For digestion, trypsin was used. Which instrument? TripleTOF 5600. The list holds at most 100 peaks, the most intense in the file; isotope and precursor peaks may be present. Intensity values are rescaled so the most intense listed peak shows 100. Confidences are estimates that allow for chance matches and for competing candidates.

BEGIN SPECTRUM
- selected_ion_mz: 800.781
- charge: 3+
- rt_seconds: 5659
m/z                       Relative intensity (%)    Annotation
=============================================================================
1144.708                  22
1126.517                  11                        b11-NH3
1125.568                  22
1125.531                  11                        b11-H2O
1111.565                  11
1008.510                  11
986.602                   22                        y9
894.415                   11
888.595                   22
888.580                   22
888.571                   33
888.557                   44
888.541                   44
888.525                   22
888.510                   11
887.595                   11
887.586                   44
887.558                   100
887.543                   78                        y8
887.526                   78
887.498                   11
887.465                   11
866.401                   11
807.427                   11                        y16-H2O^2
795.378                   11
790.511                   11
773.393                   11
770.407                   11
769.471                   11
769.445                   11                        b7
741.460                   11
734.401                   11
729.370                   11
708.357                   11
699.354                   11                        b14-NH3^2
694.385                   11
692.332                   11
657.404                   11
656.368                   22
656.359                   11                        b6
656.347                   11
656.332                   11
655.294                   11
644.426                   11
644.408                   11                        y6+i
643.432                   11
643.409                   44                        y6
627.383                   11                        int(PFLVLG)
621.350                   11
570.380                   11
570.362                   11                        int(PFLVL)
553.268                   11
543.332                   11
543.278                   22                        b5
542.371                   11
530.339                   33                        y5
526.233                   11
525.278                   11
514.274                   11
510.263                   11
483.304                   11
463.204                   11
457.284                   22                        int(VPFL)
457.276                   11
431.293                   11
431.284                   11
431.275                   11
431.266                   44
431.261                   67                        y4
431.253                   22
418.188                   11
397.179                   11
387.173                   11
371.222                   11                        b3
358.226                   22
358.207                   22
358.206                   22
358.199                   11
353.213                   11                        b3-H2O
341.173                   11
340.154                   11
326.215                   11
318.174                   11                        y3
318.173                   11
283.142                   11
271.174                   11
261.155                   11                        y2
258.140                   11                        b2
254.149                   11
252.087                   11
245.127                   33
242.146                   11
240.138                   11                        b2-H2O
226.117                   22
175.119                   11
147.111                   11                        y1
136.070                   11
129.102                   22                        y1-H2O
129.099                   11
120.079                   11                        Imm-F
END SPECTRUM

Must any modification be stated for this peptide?
No.

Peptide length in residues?
23 residues.

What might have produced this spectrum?
KELDGLLGDDSLGTVPFLVLGNK, probability 99%

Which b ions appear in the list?
b2, b3, b5, b6 and b7.

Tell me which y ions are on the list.
y1, y2, y3, y4, y5, y6, y8 and y9.

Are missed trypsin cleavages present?
Count: 1. Location: after K1.